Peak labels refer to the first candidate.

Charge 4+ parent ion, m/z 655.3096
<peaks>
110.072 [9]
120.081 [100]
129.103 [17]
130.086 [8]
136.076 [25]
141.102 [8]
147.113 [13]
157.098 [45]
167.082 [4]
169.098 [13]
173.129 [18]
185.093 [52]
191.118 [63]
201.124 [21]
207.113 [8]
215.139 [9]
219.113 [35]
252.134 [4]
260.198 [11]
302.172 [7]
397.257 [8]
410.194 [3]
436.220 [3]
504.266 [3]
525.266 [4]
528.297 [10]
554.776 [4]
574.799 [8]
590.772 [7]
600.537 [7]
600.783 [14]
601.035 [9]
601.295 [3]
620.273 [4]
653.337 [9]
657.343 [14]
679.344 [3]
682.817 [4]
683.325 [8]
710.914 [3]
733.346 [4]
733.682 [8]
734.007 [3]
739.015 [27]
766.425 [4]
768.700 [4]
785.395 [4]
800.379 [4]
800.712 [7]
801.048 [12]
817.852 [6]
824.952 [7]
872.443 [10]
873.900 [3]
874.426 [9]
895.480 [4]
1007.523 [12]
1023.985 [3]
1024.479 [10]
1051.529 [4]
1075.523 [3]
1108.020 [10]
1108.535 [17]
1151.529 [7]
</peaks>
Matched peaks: 110.072: imm H, 120.081: imm F, 129.103: y_1-H2O, 130.086: y_1-NH3, 136.076: imm Y, 141.102: int. AP-CO, 147.113: y_1, 157.098: int. PS-CO, 167.082: int. PS-H2O, 169.098: int. AP, 185.093: int. PS, 191.118: a_2, 219.113: b_2, 260.198: y_2, 397.257: y_3, 525.266: int. PSPATA, 528.297: y_4, 600.537: y_22++++, 600.783: y_22++++ M+1, 601.035: y_22++++ M+2, 657.343: y_5, 739.015: y_20+++, 785.395: y_6, 800.379: y_22+++, 800.712: y_22+++ M+1, 801.048: y_22+++ M+2, 872.443: y_7, 873.900: y_15++, 1023.985: y_18++, 1024.479: y_18++ M+1, 1108.020: y_20++, 1151.529: y_21++
Sequence: FAPSPATAQLAGHSMDYSQEMHLK at M+1 (prob. 0.90)
PTMs: none
Cleavages seen: 12 of 23
Precursor neutral mass: 2617.209 Da (M+1 peak)
Residues whose order the peaks leave open: F1-A2, P5-A6, T7-Q9, L10-Y17

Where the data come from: Species of origin: Homo sapiens. The peptides come from proteins digested with trypsin. Spectra were acquired by HCD fragmentation.